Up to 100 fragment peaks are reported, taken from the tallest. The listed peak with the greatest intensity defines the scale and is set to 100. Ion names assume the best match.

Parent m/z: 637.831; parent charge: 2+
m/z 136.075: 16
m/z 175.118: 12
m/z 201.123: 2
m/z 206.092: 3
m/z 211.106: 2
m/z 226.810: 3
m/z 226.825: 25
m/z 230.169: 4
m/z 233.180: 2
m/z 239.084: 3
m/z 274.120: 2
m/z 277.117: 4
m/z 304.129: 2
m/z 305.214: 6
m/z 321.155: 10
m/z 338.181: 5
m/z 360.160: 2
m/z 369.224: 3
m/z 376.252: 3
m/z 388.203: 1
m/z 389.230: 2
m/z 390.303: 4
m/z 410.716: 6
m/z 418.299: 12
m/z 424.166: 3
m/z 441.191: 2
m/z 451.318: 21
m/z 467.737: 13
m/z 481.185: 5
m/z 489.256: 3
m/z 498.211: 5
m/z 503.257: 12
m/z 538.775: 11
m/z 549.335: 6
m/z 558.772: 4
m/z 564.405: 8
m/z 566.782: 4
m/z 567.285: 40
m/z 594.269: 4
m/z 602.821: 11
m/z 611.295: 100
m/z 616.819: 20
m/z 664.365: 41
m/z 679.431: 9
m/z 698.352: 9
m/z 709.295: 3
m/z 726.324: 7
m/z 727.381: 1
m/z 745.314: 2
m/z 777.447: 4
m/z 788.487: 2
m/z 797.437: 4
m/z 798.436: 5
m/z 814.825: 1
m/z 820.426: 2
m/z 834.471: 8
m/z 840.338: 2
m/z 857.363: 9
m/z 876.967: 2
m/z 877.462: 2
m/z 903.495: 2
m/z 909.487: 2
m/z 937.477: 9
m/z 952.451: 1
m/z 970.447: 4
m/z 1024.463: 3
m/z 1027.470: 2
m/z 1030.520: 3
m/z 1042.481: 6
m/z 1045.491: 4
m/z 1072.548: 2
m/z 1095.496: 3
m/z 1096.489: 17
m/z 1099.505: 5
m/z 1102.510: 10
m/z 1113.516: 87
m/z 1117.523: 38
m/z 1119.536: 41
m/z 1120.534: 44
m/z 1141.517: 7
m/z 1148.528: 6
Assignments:
  175.118 y1
  338.181 y2
  441.191 y3
  498.211 y4
  611.295 y5
  726.324 y6
  857.363 y7
  418.299 b1
  549.335 b2
  664.365 b3
  777.447 b4
  834.471 b5
  937.477 b6
  321.155 y2-NH3
  424.166 y3-NH3
  481.185 y4-NH3
  594.269 y5-NH3
  709.295 y6-NH3
  840.338 y7-NH3
  390.303 a1
  909.487 a6
  274.120 LGC internal
  360.160 MDL internal
  136.075 imm(Y)
  305.214 tag ion
Top candidate: [+304.2071]-LMDLGCYR, 99%
Formula: C49[13C]7H92N12[15N]2O15S2
Cleavages seen: 7 of 7
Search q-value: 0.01

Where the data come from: The protease used was trypsin. Tandem mass spectra were obtained on Orbitrap Fusion Lumos.